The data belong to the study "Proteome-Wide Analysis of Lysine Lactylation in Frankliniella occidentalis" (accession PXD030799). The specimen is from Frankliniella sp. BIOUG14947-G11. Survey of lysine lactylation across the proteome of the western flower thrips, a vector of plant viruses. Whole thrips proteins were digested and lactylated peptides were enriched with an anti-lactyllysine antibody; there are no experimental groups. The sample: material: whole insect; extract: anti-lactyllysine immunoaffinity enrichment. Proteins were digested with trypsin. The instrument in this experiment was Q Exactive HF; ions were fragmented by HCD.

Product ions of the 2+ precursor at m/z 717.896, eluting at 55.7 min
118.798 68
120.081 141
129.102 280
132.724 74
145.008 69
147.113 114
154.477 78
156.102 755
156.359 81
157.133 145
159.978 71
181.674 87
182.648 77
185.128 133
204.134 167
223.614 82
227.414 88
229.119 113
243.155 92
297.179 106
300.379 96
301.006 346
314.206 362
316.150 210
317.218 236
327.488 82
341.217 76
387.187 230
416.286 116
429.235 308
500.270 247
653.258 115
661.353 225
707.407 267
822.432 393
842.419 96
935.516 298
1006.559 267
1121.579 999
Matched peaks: y(1) at 147.113, y(2) at 204.134, y(3) at 317.218, y(4) at 416.286, y(7) at 707.407, y(8) at 822.432, y(9) at 935.516, y(10) at 1006.559, y(11) at 1121.579, y(12) 2+ at 661.353, b(2) at 314.206, b(3) at 429.235, b(4) at 500.270, y(1)-H2O at 129.102, b(2)-NH3 at 297.179, internal-AI-CO at 157.133, internal-AI at 185.128, internal-ID at 229.119, internal-K(+72.02)D at 316.150, internal-K(+72.02)DA at 387.187, immonium F at 120.081
Suggested sequence: IK(+72.02)DAIDSGFVLGK
Conf.: moderate, 75%
Measured neutral mass: 1433.777 Da